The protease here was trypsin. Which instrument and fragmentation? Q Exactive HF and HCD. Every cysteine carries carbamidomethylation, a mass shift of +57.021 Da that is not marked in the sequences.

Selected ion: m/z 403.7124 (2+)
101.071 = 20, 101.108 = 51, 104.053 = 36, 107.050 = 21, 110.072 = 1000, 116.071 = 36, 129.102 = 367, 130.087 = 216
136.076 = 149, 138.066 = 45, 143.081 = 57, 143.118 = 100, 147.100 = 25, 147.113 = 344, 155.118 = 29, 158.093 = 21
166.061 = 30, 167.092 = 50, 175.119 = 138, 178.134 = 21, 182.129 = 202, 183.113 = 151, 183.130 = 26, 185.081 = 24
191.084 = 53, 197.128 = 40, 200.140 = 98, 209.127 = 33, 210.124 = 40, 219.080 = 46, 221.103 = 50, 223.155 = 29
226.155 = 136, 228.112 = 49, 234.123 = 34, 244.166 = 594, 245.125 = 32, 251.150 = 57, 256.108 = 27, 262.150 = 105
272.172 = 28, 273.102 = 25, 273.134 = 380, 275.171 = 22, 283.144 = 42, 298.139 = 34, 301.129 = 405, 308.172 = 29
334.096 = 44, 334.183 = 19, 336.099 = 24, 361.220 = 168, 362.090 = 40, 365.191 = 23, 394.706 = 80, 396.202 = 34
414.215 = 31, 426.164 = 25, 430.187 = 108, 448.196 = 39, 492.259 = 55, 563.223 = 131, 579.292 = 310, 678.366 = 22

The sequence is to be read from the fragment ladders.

For precursor m/z 403.7124 and charge 2+: neutral mass 805.410 Da.

The y ladder begins at 19.018 (water plus a proton) and is read from the C-terminus:
y1 175.119: +156.101 = R
y2 262.150: +87.031 = S
y3 361.220: +99.070 = V
y4 492.259: +131.039 = M
y5 579.292: +87.033 = S
y6 678.366: +99.074 = V
Delta (MH+ - last y): 128.05 = Q

This spectrum was matched to QVSMVSR, which has a computed mass of 805.412 Da.

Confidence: 99%
Fragment ions: 175.119 [y1] | 262.150 [y2] | 361.220 [y3] | 492.259 [y4] | 579.292 [y5] | 678.366 [y6] | 158.093 [y1-NH3] | 245.125 [y2-NH3] | 210.124 [b2-H2O] | 298.139 [b3-NH3] | 101.071 [a1] | 200.140 [a2] | 394.706 [p-H2O++] | 104.053 [Imm-M]